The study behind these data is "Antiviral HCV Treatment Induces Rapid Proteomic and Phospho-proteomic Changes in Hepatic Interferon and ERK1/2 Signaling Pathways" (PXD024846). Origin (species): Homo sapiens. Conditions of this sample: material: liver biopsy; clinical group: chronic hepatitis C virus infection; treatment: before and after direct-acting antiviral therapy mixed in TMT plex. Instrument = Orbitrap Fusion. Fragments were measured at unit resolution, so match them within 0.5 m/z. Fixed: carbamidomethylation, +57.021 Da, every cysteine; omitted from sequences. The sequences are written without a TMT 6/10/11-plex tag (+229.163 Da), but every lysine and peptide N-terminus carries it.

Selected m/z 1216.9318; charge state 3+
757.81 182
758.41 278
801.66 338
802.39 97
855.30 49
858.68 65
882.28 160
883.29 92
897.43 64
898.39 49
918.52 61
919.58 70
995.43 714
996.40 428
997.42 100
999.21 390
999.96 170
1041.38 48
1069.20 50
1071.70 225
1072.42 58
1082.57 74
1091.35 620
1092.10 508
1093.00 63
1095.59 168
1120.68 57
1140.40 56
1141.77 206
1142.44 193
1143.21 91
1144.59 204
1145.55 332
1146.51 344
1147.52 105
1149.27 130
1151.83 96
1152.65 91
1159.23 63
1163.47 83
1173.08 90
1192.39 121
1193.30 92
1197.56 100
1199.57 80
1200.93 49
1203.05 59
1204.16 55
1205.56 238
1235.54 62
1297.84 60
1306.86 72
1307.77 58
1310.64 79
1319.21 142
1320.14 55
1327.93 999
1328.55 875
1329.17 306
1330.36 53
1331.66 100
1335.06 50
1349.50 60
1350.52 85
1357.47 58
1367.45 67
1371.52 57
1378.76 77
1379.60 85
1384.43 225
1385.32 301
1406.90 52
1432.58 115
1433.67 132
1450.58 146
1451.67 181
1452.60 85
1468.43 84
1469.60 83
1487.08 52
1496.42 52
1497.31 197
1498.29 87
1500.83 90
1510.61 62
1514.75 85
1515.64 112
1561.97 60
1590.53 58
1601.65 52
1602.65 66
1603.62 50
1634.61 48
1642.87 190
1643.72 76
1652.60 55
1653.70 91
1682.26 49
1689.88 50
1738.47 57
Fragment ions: none made
ID: no reliable match